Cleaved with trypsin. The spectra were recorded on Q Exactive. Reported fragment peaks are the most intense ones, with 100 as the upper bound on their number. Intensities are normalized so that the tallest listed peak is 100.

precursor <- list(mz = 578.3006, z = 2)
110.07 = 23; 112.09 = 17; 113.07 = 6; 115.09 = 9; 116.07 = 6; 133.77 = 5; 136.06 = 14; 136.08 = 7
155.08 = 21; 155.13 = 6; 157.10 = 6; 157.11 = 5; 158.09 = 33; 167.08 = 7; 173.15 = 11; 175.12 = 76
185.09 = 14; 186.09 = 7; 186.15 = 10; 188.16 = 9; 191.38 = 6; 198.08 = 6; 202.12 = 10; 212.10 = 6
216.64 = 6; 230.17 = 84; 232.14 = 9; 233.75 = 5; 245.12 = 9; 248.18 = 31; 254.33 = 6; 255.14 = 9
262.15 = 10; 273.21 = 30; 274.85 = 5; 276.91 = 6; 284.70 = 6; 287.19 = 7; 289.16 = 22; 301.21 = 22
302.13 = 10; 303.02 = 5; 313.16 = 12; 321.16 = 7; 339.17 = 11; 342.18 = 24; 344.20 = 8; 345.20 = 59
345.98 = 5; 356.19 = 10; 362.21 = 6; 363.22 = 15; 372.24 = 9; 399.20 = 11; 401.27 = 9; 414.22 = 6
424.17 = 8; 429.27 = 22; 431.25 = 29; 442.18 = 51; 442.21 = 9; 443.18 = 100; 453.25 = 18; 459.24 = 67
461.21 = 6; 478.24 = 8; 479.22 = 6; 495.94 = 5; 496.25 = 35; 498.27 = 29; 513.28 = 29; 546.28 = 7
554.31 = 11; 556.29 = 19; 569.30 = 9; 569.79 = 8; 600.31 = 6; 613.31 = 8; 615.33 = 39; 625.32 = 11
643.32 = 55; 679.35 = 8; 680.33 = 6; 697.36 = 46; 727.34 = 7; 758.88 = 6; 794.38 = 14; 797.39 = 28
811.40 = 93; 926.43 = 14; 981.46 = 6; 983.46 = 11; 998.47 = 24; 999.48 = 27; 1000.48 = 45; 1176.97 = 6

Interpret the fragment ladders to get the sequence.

Precursor (2+) at m/z 578.3006: neutral mass 1154.587 Da.

y series read C-terminus first; origin at water plus a proton (19.018):
y1 175.12: +156.10 = R
y2 262.15: +87.03 = S
y? 513.28: +251.13 = a gap, left open
y? 600.31: +87.03 = S
y? 697.36: +97.05 = P
y? 811.40: +114.04 = N
Taking the last y ion from MH+ leaves 344.19 = D with the terminal +229.16

b series read N-terminus first; origin at a proton (1.007):
b1 345.20: +344.19 = D with the terminal +229.16
b2 459.24: +114.04 = N
b3 556.29: +97.05 = P
b4 643.32: +87.03 = S
b6 797.39: +154.07 = a gap that may be G + P (this step gives no order)
Subtract the last b ion from the whole peptide (MH+, less water): 340.19 = a gap, left open

From b 797.39, y 262.15 and the neutral mass: 97.06 = P

The steps fix (+229.16)-DNPS<154.07>PSR, where a mass stands for residues that they leave open.

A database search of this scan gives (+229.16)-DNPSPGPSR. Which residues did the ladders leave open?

The gap of 154.07 is PG, calculated 154.074.
The whole peptide comes to 1154.588 Da, against 1154.587 measured.

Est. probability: 0.99
Assignments:
R-NH3 immonium: 112.09
int(PG): 155.08
int(PS-CO): 157.10
y1-H2O+: 157.11
y1-NH3+: 158.09
int(PS-H2O): 167.08
y1+: 175.12
int(PS): 185.09
int(NP): 212.10
cleaved tag: 230.17
y2-NH3+: 245.12
y2+: 262.15
int(PSPG): 339.17
y3-NH3+: 342.18
b1+: 345.20
y4-NH3+: 399.20
a2+: 431.25
b2-NH3+: 442.21
b2+: 459.24
y5-NH3+: 496.25
y5+: 513.28
b3+: 556.29
precursor-H2O++: 569.30
precursor-NH3++: 569.79
y6+: 600.31
a4+: 615.33
b4-H2O+: 625.32
b4+: 643.32
y7-H2O+: 679.35
y7-NH3+: 680.33
y7+: 697.36
y8-NH3+: 794.38
b6+: 797.39
y8+: 811.40